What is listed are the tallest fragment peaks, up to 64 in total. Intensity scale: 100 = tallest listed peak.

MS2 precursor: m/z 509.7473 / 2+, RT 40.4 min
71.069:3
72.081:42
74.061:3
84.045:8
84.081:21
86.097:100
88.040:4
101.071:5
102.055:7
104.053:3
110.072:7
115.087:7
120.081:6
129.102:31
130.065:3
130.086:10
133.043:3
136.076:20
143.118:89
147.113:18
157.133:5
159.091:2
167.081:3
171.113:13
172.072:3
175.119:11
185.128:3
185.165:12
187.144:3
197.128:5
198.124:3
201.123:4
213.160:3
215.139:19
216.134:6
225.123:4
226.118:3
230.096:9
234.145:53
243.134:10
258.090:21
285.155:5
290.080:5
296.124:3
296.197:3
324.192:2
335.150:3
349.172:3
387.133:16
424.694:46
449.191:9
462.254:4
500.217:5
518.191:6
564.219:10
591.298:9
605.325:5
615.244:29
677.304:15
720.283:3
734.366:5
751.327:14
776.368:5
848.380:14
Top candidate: GLPC[+57.0215]ELDSK
Est. probability: 99%
Other possibilities: n/a
Chemical formula: C42H71N11O16S; Share of listed intensity explained: 72%; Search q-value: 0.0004; Taxon: Dicentrarchus labrax; Precursor neutral mass: 1017.480 Da
Annotated peaks: imm(E-H2O) = 84.045, imm(K-NH3) = 84.081, imm(L/I) = 86.097, imm(D) = 88.040, imm(E) = 102.055, y1-H2O = 129.102, y1-NH3 = 130.086, imm(C(cam)) = 133.043, a2 = 143.118, y1 = 147.113, b2 = 171.113, int EL-CO = 215.139, y2-H2O = 216.134, int EL-H2O = 225.123, int PC[+57.0215]-CO = 230.096, y2 = 234.145, int EL = 243.134, int PC[+57.0215] = 258.090, int C[+57.0215]E = 290.080, y3 = 349.172, int PC[+57.0215]E = 387.133, y7++ = 424.694, y4 = 462.254, int LPC[+57.0215]E = 500.217, int C[+57.0215]ELD = 518.191, y5 = 591.298, int PC[+57.0215]ELD = 615.244, y6 = 751.327, y7 = 848.380

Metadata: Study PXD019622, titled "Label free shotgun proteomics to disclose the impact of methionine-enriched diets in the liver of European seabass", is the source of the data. organism=Dicentrarchus labrax. Sample details: material: liver; time: 85 days of feeding. Digestion enzyme: trypsin. Acquired on Q Exactive.